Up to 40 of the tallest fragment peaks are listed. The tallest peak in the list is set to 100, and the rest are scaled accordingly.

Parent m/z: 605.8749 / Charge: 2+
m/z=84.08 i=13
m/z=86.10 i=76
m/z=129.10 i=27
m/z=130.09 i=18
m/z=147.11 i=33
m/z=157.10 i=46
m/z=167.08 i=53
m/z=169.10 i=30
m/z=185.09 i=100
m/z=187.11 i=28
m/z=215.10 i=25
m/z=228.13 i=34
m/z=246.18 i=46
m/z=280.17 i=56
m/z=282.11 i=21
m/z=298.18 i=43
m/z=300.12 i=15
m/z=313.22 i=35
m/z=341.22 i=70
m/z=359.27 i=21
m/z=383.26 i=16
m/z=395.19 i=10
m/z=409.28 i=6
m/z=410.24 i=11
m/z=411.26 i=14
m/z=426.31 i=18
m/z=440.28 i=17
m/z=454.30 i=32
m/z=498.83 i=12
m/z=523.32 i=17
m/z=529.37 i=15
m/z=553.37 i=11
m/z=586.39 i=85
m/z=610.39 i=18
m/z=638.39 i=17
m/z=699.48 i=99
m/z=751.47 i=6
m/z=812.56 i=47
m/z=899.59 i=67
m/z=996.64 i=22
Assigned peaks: 147.11 [y1], 246.18 [y2], 359.27 [y3], 529.37 [y5], 586.39 [y6], 699.48 [y7], 812.56 [y8], 899.59 [y9], 996.64 [y10], 498.83 [y10^2], 215.10 [b2], 129.10 [y1-18], 130.09 [y1-17], 187.11 [a2], 157.10 [int(PS-28)], 167.08 [int(PS-18)], 185.09 [int(PS)], 228.13 [int(LGG)], 280.17 [int(PSI-18)], 282.11 [int(DPS-18)], 298.18 [int(PSI)], 300.12 [int(DPS)], 341.22 [int(ILGG)], 383.26 [int(GLIV)], 411.26 [int(PSIL)], 84.08 [imm(K-17)], 86.10 [imm(L/I)]
Matches:
- VDPSILGGLIVK | 50%
- VDPSLLGGLIVK | 50%
Observed mass: 1209.735 Da

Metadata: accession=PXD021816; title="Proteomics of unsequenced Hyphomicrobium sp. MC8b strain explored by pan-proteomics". Source species: Hyphomicrobium sp. MC8b. Sample conditions: strain: MC8b; material: cells; medium: mineral minimal medium; time: exponential phase; genome: PRJEB40967. Proteins were cut into peptides with trypsin. Acquired on Q Exactive HF.